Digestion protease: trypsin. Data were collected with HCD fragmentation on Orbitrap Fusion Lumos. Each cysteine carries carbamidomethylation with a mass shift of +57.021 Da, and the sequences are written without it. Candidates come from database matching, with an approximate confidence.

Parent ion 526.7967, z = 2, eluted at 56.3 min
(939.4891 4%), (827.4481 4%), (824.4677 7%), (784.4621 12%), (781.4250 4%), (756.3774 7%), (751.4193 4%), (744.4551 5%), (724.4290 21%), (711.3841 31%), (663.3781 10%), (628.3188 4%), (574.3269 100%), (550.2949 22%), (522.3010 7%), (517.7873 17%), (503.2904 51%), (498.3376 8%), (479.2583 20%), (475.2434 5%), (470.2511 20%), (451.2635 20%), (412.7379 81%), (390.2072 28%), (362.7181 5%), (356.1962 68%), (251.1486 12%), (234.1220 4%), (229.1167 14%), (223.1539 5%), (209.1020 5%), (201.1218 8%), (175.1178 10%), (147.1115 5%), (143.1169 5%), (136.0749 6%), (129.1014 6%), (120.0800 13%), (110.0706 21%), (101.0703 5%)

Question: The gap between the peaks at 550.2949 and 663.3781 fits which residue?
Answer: Measured gap 113.0832 versus residue mass 113.0841: a match to leucine or isoleucine (L/I).

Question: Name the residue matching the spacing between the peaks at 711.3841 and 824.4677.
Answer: The step is 113.0836; leucine or isoleucine (L/I) has residue mass 113.0841 and matches it.

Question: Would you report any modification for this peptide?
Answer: None.

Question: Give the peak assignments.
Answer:
- y1 +R, 175.1178
- y4 +GSA, 390.2072
- y5 +L, 503.2904
- y6 +A, 574.3269
- y7 +H, 711.3841
- y7++, 356.1962
- y8 +L, 824.4677
- y8++, 412.7379
- y9 +D, 939.4891
- y9++, 470.2511
- b2 +LD, 229.1167
- b4 +LH, 479.2583
- b5 +A, 550.2949
- b6 +L, 663.3781
- a2, 201.1218
- a4, 451.2635
- a5, 522.3010
- precursor-H2O++, 517.7873
- HA internal, 209.1020
- LH-CO internal, 223.1539
- LH internal, 251.1486
- H immonium, 110.0706

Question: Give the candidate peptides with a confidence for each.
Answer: LDLHALGSAR (confidence 99%)

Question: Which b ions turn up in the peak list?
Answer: b2, b4, b5 and b6.

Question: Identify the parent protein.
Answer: Ferritin light chain (FTL, P02792), residues 112 to 121.

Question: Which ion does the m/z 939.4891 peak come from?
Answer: The peak at m/z 939.4891 comes from y9, that is, the last 9 residues (DLHALGSAR), charge 1+.